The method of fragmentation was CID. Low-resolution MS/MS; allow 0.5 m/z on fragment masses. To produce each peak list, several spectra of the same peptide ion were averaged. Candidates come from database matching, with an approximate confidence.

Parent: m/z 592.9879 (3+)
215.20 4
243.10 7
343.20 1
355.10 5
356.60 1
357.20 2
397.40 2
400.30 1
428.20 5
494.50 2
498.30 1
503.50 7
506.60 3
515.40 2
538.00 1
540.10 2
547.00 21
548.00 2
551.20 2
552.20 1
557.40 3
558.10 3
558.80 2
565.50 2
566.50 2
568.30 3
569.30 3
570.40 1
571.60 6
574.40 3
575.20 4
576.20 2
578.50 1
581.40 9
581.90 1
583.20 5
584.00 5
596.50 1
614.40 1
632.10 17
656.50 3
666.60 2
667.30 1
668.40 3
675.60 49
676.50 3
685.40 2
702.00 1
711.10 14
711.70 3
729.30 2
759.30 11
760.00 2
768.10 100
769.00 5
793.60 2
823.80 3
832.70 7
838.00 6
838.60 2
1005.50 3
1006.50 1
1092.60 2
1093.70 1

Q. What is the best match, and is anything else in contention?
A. LENASAVSPDHPVVITK (very high)

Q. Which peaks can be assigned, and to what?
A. [(215.20, "a2"), (243.10, "b2"), (357.20, "b3"), (397.40, "y7(2+)"), (428.20, "b4"), (503.50, "y9(2+)"), (547.00, "y10(2+)"), (568.30, "b6-H2O"), (569.30, "b6-NH3"), (570.40, "b6-NH3 13C"), (632.10, "y12(2+)"), (656.50, "y6"), (668.40, "b7-NH3"), (675.60, "y13(2+)"), (711.10, "y14(2+)"), (759.30, "y15-H2O(2+) or y15-NH3(2+)"), (768.10, "y15(2+)"), (832.70, "y16(2+)"), (1005.50, "y9"), (1006.50, "y9 13C"), (1092.60, "y10"), (1093.70, "y10 13C")]

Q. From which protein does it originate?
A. Carbamoyl phosphate synthase arginine-specific large chain, mitochondrial (arg4, O94313), residues 807 to 823.

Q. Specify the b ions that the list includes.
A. b2, b3 and b4.

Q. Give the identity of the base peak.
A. The ion y15(2+) accounts for m/z 768.10: the last 15 residues (NASAVSPDHPVVITK), charge 2+.